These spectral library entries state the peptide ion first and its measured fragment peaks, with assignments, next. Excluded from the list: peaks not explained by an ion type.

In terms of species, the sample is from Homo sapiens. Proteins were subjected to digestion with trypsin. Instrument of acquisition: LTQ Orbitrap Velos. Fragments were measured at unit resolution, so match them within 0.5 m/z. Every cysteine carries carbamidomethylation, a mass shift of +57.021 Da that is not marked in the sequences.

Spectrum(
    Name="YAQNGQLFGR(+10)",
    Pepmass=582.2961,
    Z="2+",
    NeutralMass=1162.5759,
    masses=np.array([185.1, 207.1, 235.1, 242.1, 363.2, 364.2, 371.2, 389.2, 390.2, 465.5, 502.3, 573.6, 630.4, 687.4, 688.4, 758.4, 801.4, 802.4, 905.4, 912.4, 922.4, 929.5]),
    heights=np.array([3, 5, 6, 21, 9, 3, 4, 29, 6, 46, 21, 100, 10, 19, 11, 10, 32, 19, 6, 6, 7, 9]),
    ion=["y1", "a2", "b2", "y2", "b3", "b3 iso1", "y3-H2O", "y3", "y3 iso1", "y8++", "y4", "precursor-H2O++", "y5", "y6", "y6 iso1", "b7-NH3", "y7", "y7 iso1", "b8-NH3", "y8-NH3", "b8", "y8"]
)
How sure: 99%

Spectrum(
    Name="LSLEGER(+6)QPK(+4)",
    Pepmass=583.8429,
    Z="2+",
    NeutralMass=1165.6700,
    masses=np.array([201.0, 230.1, 248.1, 296.1, 358.2, 362.9, 415.2, 427.3, 443.3, 483.8, 518.4, 527.4, 538.3, 574.9, 629.3, 667.4, 706.4, 707.4, 724.4, 725.4, 791.4, 853.4, 854.4, 919.4, 920.4, 966.4, 967.5]),
    heights=np.array([3, 3, 7, 9, 3, 12, 3, 9, 6, 57, 9, 50, 33, 100, 3, 5, 7, 10, 47, 14, 9, 21, 7, 33, 12, 9, 4]),
    ion=["b2", "y2-H2O", "y2", "b3-H2O", "y3-H2O", "y6++", "a4", "y7++", "b4", "y8++", "y9-H2O++", "y9++", "y4", "precursor-H2O++", "b6", "y5", "y6-H2O", "y6-NH3", "y6", "y6 iso1", "b7", "y7", "y7 iso1", "b8", "b8 iso1", "y8", "y8 iso1"]
)
How sure: 99%